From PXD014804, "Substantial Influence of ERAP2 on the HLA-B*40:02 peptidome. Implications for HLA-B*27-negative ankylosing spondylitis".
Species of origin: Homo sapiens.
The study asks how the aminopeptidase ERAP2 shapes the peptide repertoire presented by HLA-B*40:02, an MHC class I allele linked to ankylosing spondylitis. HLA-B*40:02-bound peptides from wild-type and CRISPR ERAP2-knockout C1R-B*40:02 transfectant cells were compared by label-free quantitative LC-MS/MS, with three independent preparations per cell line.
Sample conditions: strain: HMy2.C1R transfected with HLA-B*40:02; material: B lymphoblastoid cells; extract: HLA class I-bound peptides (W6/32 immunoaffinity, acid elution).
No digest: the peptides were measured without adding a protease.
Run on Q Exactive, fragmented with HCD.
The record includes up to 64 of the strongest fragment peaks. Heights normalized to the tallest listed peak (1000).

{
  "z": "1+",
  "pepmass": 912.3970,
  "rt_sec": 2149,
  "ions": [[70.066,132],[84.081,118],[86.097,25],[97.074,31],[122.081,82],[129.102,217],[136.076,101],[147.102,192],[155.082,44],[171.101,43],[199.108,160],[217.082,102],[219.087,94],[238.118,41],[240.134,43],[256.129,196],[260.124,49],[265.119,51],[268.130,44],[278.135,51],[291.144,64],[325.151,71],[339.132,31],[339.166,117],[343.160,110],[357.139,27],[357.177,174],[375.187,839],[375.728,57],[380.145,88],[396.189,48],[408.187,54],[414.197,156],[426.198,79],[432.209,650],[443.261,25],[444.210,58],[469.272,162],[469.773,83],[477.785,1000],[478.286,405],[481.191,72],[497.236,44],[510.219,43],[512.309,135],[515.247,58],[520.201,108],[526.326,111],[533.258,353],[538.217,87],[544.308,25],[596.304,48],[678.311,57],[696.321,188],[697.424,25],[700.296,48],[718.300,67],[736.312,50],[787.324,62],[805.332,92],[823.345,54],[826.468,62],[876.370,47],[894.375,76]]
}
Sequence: SEYTGPTSA - 99%
PTMs: none
Chemical formula: C38H57N9O17
Calculated mass: 911.3872 Da
Backbone bonds with an ion: 7 of 8
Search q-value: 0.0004
Taxon: Homo sapiens
Residues whose order the peaks leave open: S1-E2
Marked peaks: 278.135 [y3], 375.187 [y4], 432.209 [y5], 533.258 [y6], 696.321 [y7], 217.082 [b2], 380.145 [b3], 481.191 [b4], 538.217 [b5], 736.312 [b7], 823.345 [b8], 260.124 [y3-H2O], 357.177 [y4-H2O], 414.197 [y5-H2O], 515.247 [y6-H2O], 678.311 [y7-H2O], 520.201 [b5-H2O], 718.300 [b7-H2O], 805.332 [b8-H2O], 510.219 [a5], 894.375 [precursor-H2O], 155.082 [GP internal], 199.108 [PT internal], 238.118 [TGP-H2O internal], 256.129 [TGP internal], 265.119 [YT internal], 343.160 [GPTS internal], 70.066 [P immonium], 136.076 [Y immonium]